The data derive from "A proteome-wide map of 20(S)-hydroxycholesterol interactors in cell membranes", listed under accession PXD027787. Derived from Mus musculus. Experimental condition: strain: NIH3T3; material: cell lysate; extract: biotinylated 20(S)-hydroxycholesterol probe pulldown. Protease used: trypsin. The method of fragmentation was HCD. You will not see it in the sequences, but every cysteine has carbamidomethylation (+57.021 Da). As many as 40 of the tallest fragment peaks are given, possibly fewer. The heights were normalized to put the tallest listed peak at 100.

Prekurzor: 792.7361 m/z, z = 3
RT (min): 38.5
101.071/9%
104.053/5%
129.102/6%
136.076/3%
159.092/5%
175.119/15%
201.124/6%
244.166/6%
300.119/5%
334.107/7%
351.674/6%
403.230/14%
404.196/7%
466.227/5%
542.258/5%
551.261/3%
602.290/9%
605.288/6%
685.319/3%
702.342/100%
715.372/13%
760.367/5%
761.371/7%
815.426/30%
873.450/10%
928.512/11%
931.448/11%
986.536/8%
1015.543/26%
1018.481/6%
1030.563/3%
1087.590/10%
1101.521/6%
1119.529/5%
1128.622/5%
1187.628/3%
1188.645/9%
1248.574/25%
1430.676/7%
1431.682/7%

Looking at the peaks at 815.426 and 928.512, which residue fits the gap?
The residue matching the gap of 113.086 is leucine or isoleucine (L/I), residue mass 113.084.

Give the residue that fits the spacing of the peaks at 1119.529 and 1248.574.
That is a gap of 129.045, so it matches glutamate (E) (residue mass 129.043).

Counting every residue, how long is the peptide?
Its length is 21 residues.

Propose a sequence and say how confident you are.
SRTEQLTDSTEISLLPSDIDR
Est. probability: 99%
Also possible: none found

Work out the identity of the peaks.
175.119 = y1, 403.230 = y3, 605.288 = y5, 702.342 = y6, 351.674 = y6++, 815.426 = y7, 928.512 = y8, 1015.543 = y9, 1128.622 = y10, 602.290 = b5, 715.372 = b6, 931.448 = b8, 466.227 = b8++, 1018.481 = b9, 1119.529 = b10, 1248.574 = b11, 685.319 = y6-NH3, 551.261 = b10-H2O++, 1430.676 = b13-H2O, 201.124 = internal IS, 300.119 = internal PSD, 101.071 = imm Q, 1431.682 = b13-H2O isotope

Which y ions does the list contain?
y1, y3, y5, y6, y7, y8, y9 and y10.

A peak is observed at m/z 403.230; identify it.
That peak, m/z 403.230, is y3: the last 3 residues (IDR), charge 1+.